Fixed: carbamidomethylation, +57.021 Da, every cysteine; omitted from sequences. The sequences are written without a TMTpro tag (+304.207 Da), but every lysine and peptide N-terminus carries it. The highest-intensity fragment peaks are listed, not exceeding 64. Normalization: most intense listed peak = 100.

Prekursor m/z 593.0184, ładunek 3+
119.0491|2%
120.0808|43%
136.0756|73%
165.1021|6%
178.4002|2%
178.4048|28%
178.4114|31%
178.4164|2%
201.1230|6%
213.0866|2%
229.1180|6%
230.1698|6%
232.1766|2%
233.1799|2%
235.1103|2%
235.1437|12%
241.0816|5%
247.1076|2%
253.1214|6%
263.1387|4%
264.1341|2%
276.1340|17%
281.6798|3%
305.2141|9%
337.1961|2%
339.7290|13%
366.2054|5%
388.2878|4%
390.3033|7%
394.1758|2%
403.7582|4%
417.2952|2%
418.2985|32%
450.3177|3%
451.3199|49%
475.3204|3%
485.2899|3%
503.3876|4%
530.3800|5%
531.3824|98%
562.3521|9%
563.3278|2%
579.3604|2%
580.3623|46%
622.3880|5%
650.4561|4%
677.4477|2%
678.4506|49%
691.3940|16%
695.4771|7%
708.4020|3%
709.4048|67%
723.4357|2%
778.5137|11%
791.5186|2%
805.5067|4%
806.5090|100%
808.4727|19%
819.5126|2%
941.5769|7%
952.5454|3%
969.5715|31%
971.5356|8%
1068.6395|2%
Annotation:
y1: 451.3199
y2: 580.3623
y3: 709.4048
y4: 808.4727
y5: 971.5356
b1: 418.2985
b2: 531.3824
b3: 678.4506
b4: 806.5090
b5: 969.5715
b6: 1068.6395
y2-H2O: 562.3521
y2-H2O++: 281.6798
y3-H2O: 691.3940
b5-NH3: 952.5454
a1: 390.3033
a2: 503.3876
a3: 650.4561
a4: 778.5137
a5: 941.5769
internal VE-CO: 201.1230
internal VE: 229.1180
internal YV-CO: 235.1437
internal YV: 263.1387
internal FQ: 276.1340
imm. F: 120.0808
imm. Y: 136.0756
cleaved tag: 305.2141
Proposed peptide: LIFQYVEEK
P(correct): 0.99
Intensity explained: 81% | Bonds covered: 8 of 8 | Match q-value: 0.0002 | Source protein: Outer kinetochore KNL1 complex subunit KNL1 (KNL1, Q8NG31) | Location: 2201-2209 | Observed mass: 1776.033 Da | Order not shown by the fragments: none

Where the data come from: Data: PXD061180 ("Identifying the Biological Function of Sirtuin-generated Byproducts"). This sample is of Homo sapiens origin. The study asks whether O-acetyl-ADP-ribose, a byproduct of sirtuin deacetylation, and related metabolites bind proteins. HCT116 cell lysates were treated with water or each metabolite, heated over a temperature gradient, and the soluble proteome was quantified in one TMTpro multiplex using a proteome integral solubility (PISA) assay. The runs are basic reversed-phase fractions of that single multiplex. Sample details: strain: HCT116; material: cell lysate; extract: soluble fraction after 48-58 °C heat gradient; multiplexed treatments: water control, O-acetyl-ADP-ribose, ADP-ribose, nicotinamide, NAD, AMP (1 mM each). For digestion, trypsin was used. Recorded with HCD fragmentation (instrument: Orbitrap Fusion Lumos).